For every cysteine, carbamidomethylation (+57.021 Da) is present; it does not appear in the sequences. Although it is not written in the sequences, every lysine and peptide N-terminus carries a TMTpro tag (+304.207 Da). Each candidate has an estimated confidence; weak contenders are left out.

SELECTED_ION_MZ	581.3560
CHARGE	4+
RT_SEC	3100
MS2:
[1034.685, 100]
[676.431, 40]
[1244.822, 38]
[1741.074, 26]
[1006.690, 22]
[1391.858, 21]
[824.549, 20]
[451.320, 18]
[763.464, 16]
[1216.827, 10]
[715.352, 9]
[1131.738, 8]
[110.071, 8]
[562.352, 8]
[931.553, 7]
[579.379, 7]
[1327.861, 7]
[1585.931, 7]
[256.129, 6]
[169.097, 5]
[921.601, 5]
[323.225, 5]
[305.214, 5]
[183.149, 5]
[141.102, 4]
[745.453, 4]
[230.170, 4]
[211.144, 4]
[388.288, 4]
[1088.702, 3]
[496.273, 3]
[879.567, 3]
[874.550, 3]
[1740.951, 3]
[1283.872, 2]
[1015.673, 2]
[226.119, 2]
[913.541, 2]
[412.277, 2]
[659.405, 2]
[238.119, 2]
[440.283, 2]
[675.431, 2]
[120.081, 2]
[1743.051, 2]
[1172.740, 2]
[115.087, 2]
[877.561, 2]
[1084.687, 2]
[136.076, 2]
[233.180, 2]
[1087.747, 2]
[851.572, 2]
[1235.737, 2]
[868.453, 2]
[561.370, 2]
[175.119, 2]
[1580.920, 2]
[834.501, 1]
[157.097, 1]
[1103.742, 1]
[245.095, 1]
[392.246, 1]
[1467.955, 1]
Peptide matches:
* SKPIPIM[Oxidation]PASPQK [almost certain, 99%]
Formula: C87[13C]21H183N19[15N]6O27S
Error: -0.6 ppm
Bonds covered: 12 of 12
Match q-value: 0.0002
Protein: Dynamin-1-like protein (Dnm1l, O35303)
Residues: 626-638
Protein's organism: Rattus norvegicus
Residues whose order the peaks leave open: none
Peak identities:
- b4, 1034.685
- y3, 676.431
- b6, 1244.822
- a4, 1006.690
- b7, 1391.858
- b2, 824.549
- y1, 451.320
- y4, 763.464
- a6, 1216.827
- b5, 1131.738
- y2-NH3, 562.352
- y6, 931.553
- y2, 579.379
- b7-CH4SO, 1327.861
- int PAS, 256.129
- int PA, 169.097
- b3, 921.601
- whole tag, 305.214
- int PI-CO, 183.149
- int PA-CO, 141.102
- y4-H2O, 745.453
- int PI, 211.144
- int PQ, 226.119
- y6-H2O, 913.541
- y3-NH3, 659.405
- int PAS-H2O, 238.119
- y2-H2O, 561.370
- y5, 834.501
- a5, 1103.742
- int M[Oxidation]P, 245.095
- b1, 392.246

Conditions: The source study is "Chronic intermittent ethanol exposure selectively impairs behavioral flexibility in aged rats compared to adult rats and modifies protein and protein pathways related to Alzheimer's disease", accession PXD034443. Species of origin: Rattus norvegicus. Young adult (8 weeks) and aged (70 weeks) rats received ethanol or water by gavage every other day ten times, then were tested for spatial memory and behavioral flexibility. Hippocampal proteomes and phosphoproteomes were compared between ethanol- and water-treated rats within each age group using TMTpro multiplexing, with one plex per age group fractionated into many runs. The sample: material: hippocampus; time: young adult (8 weeks old at start); tmt mix: ethanol gavage and water gavage rats; fraction: 22. The peptides result from digestion with trypsin. Run on Q Exactive HF.